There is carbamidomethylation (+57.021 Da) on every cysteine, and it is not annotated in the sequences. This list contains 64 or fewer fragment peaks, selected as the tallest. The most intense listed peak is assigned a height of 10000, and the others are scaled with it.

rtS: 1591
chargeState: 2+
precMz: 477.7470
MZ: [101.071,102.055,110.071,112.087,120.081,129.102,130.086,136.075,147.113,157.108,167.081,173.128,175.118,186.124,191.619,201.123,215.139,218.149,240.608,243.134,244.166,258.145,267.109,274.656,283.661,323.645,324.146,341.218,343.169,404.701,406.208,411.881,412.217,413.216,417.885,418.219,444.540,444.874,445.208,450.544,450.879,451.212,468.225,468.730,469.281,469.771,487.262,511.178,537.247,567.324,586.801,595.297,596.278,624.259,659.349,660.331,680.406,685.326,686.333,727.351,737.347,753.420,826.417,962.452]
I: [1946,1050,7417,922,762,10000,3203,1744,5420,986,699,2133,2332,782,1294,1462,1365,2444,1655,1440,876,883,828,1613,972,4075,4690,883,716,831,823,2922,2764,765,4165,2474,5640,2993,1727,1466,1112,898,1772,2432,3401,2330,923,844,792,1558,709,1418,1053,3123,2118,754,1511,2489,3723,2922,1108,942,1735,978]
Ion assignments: 147.113 y1 +K | 218.149 y2 +A | 267.109 b2 +HE | 511.178 b4 +DE | 624.259 b5 +L | 737.347 b6 +I | 404.701 b7++ +A | 129.102 y1-H2O | 130.086 y1-NH3 | 201.123 y2-NH3 | 102.055 imm. E | 110.071 imm. H
Leading candidate: HEDELIAK
ID confidence: 99%
Bond coverage: 5 of 7 | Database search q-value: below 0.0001 | Measured neutral mass: 953.479 Da

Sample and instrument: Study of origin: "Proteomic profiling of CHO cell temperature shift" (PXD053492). The analysed material came from Cricetulus griseus. Sample conditions: strain: CHO-K1 (monoclonal antibody producing); material: cells; medium: SFM-II; treatment: temperature shift to 31 °C. The protein sample was treated with trypsin for digestion. The fragmentation method was HCD, and the measurements were made on Orbitrap Eclipse.